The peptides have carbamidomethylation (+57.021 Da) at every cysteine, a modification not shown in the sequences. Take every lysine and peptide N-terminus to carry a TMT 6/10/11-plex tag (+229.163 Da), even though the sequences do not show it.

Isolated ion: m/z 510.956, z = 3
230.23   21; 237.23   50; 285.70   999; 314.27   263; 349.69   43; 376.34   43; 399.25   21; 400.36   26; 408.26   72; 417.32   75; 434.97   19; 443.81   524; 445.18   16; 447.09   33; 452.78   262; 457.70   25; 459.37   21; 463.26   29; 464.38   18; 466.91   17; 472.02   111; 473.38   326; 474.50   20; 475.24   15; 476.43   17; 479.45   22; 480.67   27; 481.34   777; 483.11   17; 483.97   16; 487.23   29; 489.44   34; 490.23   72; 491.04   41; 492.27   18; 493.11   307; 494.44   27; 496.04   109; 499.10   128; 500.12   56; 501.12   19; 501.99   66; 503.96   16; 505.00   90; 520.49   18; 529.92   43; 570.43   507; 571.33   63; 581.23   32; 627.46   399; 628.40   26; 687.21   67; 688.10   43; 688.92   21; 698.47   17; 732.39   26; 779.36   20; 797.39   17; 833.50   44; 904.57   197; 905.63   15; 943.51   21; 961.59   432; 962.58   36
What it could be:
1. TQGSETAGPPK: high, 99%
PTMs: only the fixed ones; Formula: C60[13C]8H113N15[15N]2O22; Calculated monoisotopic mass: 1529.8455 Da; Share of listed intensity explained: 78%; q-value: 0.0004; Source protein: Surfeit locus protein 6 (SURF6, O75683); Position in protein: 35-45; Organism: Homo sapiens; Precursor neutral mass: 1529.846 Da
Annotation: y3++ at 285.70, b8++ at 481.34, b7-H2O++ at 443.81, y3+ at 570.43, b8+ at 961.59, y4+ at 627.46, y2+ at 473.38, y4++ at 314.27, b7++ at 452.78, b7+ at 904.57, parent-H2O+++ at 505.00, b6++ at 417.32, b6-H2O++ at 408.26, y3+ isotope at 571.33, y2++ at 237.23, b6+ at 833.50, y1+ at 376.34, y5++ at 349.69, b9++ at 529.92, b8+ isotope at 962.58, y6++ at 400.36, y4+ isotope at 628.40, b5+ at 732.39, b2+ at 459.37, b8-H2O+ at 943.51, y2+ isotope at 474.50, y5+ at 698.47, b7+ isotope at 905.63

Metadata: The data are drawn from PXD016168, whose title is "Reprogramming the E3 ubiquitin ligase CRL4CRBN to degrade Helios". Species sampled: Homo sapiens. Sample details: run type: fraction series; strain: Jurkat; material: cells; health: T-cell acute lymphoblastic leukemia cell line; time: 4 hours; tmt channels: vehicle (DMSO) x3, ALV1 1 µM, ALV2 1 µM; fraction: 17. Digestion was done with trypsin. Acquisition: CID on Orbitrap Fusion Lumos. Fragments were measured at unit resolution, so match them within 0.5 m/z.